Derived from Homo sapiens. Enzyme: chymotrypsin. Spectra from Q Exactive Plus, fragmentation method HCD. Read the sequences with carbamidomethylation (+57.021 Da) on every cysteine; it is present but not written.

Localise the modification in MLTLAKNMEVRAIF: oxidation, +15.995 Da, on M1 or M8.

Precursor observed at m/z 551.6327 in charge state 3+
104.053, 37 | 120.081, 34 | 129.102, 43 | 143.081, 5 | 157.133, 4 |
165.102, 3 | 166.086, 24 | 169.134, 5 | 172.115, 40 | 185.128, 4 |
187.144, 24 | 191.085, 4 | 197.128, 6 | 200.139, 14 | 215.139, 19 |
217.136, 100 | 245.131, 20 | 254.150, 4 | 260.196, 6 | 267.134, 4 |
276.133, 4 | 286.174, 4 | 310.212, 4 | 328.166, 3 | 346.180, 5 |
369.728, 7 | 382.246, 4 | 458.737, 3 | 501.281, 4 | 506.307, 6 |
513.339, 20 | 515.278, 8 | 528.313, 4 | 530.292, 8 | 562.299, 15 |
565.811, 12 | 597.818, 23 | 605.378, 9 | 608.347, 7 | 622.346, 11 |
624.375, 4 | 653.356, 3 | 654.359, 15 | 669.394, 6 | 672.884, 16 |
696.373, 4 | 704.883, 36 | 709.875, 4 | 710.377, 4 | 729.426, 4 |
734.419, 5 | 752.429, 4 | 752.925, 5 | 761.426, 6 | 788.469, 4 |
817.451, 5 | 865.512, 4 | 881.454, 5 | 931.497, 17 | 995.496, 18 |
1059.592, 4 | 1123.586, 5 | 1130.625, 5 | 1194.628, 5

The ion evidence from b2 at 245.131, y10 2+ at 597.818 and y12 2+ at 704.883 matches a modified M8 and not a modification on M1. The modification resides on M8; written in full, MLTLAKNM(+15.99)EVRAIF.

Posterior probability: 99%
Matched peaks: 166.086 y1, 506.307 y4, 605.378 y5, 734.419 y6, 881.454 y7, 995.496 y8, 1123.586 y9, 562.299 y9 2+, 1194.628 y10, 597.818 y10 2+, 654.359 y11 2+, 704.883 y12 2+, 761.426 y13 2+, 245.131 b2, 346.180 b3, 817.451 y7-CH4SO, 931.497 y8-CH4SO, 1059.592 y9-CH4SO, 1130.625 y10-CH4SO, 672.884 y12-CH4SO 2+, 696.373 y12-NH3 2+, 729.426 y13-CH4SO 2+, 328.166 b3-H2O, 217.136 a2, 157.133 int LA-CO, 185.128 int LA, 187.144 int LT-CO, 197.128 int LT-H2O, 200.139 int AK, 215.139 int LT, 286.174 int TLA, 104.053 imm M, 120.081 imm F